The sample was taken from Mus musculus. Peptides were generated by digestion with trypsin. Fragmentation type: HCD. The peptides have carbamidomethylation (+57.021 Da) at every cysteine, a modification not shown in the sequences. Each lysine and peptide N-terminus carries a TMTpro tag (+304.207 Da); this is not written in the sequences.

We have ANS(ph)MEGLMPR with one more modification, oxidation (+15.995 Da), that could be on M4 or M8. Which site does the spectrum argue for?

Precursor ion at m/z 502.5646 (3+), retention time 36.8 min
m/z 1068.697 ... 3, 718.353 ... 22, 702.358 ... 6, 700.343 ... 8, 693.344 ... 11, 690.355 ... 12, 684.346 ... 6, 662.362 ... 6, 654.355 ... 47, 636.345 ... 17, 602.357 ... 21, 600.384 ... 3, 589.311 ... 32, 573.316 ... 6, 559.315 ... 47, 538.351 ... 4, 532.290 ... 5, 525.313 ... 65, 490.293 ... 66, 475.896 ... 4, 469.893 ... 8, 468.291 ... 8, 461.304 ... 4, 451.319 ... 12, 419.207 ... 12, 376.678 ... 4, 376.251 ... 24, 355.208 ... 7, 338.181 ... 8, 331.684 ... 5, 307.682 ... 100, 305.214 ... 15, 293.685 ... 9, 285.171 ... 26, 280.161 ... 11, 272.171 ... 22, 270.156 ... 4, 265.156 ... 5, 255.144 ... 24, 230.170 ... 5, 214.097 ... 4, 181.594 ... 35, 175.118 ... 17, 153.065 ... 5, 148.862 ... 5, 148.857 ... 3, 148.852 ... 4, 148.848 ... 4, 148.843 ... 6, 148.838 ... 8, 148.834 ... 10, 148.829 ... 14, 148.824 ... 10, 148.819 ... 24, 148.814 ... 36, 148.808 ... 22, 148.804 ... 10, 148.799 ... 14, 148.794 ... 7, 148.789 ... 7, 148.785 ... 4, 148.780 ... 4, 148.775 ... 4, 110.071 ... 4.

Assigned site M8: ANS(ph)MEGLM(ox)PR. When tested against y3 at 419.207, y5 at 589.311 and y6 at 718.353, the placement at M8 holds and the placement at M4 does not.

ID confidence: 0.99
Annotated peaks: y1 175.118, y2-NH3 255.144, y2 272.171, whole tag 305.214, y3-CH4SO 355.208, b1 376.251, y3 419.207, y4-CH4SO 468.291, b2 490.293, y5-CH4SO 525.313, y4 532.290, b3-H3PO4 559.315, y5 589.311, y6-CH4SO 654.355, b4-H3PO4 690.355, y6-H2O 700.343, y6 718.353